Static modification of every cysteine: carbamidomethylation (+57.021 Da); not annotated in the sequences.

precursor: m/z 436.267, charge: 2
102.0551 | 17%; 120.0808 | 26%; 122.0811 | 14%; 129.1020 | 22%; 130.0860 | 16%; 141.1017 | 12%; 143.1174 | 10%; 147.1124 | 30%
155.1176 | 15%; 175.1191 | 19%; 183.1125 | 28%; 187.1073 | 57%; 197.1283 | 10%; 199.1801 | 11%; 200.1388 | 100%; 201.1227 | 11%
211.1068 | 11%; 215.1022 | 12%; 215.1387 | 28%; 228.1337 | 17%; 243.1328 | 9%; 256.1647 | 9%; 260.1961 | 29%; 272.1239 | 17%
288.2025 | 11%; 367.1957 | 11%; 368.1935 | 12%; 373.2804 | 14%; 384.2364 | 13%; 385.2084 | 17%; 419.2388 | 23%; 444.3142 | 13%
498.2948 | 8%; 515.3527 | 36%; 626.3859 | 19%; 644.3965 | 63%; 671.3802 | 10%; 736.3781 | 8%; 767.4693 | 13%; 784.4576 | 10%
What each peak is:
102.0551,imm. E
129.1020,y1-18
130.0860,y1-17
147.1124,y1
200.1388,a2
211.1068,b2-17
215.1387,internal-LE-28
228.1337,b2
243.1328,internal-LE
256.1647,internal-AAL
260.1961,y2
272.1239,internal-EAA
373.2804,y3
385.2084,internal-LEAA
444.3142,y4
515.3527,y5
626.3859,y6-18
644.3965,y6
What it could be: {"NLEAALLK": 0.99}
Modified residues: none
Intensity explained: 58%
Backbone bonds with an ion: 6 of 7

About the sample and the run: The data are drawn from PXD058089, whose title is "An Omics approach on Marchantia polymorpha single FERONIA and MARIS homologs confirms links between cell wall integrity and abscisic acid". Source organism: Marchantia polymorpha. Recorded for this sample: run type: fraction series; material: thallus with rhizoids; pooled conditions: Tak-1, Tak-2, Mpfer-1, Mpmri-1; extract: strong cation exchange fractionation; fraction: SCX fraction 6. Protease: trypsin. These are HCD spectra acquired on Q Exactive Plus.